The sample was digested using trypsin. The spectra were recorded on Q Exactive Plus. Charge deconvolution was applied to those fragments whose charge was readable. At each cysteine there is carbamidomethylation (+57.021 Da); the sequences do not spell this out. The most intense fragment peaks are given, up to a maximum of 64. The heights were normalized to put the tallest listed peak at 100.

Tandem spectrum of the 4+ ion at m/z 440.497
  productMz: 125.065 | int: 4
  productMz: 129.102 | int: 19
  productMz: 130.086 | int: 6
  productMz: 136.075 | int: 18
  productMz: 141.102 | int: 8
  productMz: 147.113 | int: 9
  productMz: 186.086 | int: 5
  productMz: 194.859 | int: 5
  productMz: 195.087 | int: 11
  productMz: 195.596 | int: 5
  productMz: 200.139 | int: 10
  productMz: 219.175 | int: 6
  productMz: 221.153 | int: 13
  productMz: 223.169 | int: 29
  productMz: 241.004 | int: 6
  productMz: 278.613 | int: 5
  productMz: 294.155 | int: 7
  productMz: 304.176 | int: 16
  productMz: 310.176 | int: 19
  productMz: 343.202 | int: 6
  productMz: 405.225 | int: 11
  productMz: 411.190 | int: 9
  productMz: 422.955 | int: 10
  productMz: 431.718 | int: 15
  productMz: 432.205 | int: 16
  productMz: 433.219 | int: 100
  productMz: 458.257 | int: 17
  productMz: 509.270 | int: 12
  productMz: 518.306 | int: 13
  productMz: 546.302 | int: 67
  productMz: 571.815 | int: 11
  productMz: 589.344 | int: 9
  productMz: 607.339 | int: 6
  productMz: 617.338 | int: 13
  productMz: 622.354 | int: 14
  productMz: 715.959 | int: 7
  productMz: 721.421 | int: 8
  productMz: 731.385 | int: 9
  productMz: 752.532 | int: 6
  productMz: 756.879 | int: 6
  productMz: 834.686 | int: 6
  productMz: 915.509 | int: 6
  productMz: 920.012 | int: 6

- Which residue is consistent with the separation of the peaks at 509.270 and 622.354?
  The observed gap, 113.084, agrees with the residue mass of leucine or isoleucine (L/I), 113.084.

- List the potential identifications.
  RFELANIGHVIAQYK (almost certain, 99%)

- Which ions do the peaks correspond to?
  - 147.113: y1 +K
- 310.176: y2 +Y
- 509.270: y4 +AQ
- 622.354: y5 +I
- 721.421: y6 +V
- 915.509: y8 +GH
- 458.257: y8²⁺
- 571.815: y10²⁺ +NI
- 607.339: y11²⁺ +A
- 405.225: y11³⁺
- 304.176: b2 +RF
- 433.219: b3 +E
- 546.302: b4 +L
- 617.338: b5 +A
- 731.385: b6 +N
- 129.102: y1-H2O
- 130.086: y1-NH3
- 518.306: a4
- 589.344: a5
- 186.086: internal-AN
- 195.087: internal-GH
- 294.155: internal-GHV
- 136.075: Y immonium

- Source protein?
  Periplasmic chaperone PpiD (SAMN05444388_101527, A0A1M6QR55), residues 536 to 550; number of other genes with the same peptide: 1.

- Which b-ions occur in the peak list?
  b2, b3, b4, b5 and b6.

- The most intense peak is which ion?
  The ion b3 gives the peak at m/z 433.219; it corresponds to the first 3 residues (RFE), charge 1+.

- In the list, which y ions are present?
  y1, y2, y4, y5, y6, y8, y10 and y11.